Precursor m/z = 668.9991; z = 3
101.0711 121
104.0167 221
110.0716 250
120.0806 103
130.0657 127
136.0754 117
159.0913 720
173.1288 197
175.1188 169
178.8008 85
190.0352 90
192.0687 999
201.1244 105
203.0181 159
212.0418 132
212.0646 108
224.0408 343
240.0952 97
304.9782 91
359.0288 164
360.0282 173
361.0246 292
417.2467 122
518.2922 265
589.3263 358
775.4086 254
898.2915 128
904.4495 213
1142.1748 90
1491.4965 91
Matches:
1) LSTVTEQDVQEWATIER, 90%
Modified residues: none
Formula: C86H137N23O32
Monoisotopic mass: 2003.9800 Da
Precursor error: -2.3 ppm
Intensity explained: 40%
Source protein: Hydroxyethylthiazole kinase (thiM, P39593)
Protein positions: 252-268
Marked peaks: 159.09: imm W, 589.33: y(5), 518.29: y(4), 775.41: y(6), 904.45: y(7), 173.13: a(2), 175.12: y(1), 417.25: y(3), 101.07: imm Q, 201.12: b(2)

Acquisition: The sample comes from Bacillus subtilis subsp. subtilis str. 168. The digestion used trypsin. The experiment used Q Exactive as its mass spectrometer.